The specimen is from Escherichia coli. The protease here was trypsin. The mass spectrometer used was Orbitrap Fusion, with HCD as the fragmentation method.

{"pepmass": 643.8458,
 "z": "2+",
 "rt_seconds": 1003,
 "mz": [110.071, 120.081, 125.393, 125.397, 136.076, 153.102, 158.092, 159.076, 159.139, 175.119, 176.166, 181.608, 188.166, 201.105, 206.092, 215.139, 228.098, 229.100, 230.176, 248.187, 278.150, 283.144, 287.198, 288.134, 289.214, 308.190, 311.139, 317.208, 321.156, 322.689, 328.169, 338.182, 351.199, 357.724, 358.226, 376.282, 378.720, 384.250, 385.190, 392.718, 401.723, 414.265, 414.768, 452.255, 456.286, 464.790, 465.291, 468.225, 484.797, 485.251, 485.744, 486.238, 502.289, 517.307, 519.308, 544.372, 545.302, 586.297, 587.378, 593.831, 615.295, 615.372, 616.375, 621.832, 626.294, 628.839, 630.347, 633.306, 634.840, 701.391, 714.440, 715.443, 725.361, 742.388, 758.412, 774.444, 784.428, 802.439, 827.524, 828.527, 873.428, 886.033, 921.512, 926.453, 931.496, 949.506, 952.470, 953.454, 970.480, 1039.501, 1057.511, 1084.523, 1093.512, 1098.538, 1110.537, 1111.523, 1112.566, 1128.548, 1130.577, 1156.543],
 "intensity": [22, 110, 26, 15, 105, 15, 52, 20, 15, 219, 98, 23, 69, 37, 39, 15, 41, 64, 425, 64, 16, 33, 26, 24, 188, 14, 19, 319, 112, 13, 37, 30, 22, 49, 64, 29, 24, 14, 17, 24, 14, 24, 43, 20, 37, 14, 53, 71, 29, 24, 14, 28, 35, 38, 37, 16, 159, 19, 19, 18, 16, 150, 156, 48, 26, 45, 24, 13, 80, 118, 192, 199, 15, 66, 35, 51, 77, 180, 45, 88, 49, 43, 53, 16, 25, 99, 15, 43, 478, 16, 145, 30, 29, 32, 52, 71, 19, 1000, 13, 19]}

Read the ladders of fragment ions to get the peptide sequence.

Precursor m/z 643.8458, charge 2+, neutral mass 1285.677 Da.

y ions in order from the C-terminus, measured from water plus a proton (19.018):
y1 175.119: +156.101 = R
y2 338.182: +163.063 = Y
y3 485.251: +147.069 = F
y4 586.297: +101.046 = T
y 742.388: +156.091 = a mass that would fit R, or G + V
y 873.428: +131.040 = M
y 970.480: +97.052 = P
Step from the last y ion to MH+: 316.20 = S with the terminal +229.16

b series (read from the N-terminus; start 1.007, a proton):
b 701.391: +700.384 = a gap, left open
b 802.439: +101.048 = T
b 949.506: +147.067 = F
b 1112.566: +163.060 = Y
From the end of the b ladder to the whole peptide (MH+, less water): 156.11 = R

Putting the steps together: (+229.16)-SPM[156.091 Da]TFYR. This is not a full sequence.

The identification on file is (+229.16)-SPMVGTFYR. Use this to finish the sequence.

VG weighs 156.090, for the gap of 156.091.
Total: 1285.669 Da calculated, 1285.677 Da from the precursor.

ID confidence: very high, 99%
Assignments: imm(F) (120.081); imm(Y) (136.076); y1-NH3 (158.092); y1 (175.119); y2-NH3 (321.156); int. PMV (328.169); y2 (338.182); int. PMVG (385.190); y3-NH3 (468.225); y3 (485.251); y8++ (485.744); int. PMVGT (486.238); y4 (586.297); y5-NH3 (626.294); int. PMVGTF (633.306); precursor-H2O++ (634.840); b5 (701.391); y6-NH3 (725.361); y6 (742.388); b6-H2O (784.428); b6 (802.439); y7 (873.428); a7 (921.512); b7-H2O (931.496); b7 (949.506); y8-H2O (952.470); y8-NH3 (953.454); y8 (970.480); b8 (1112.566)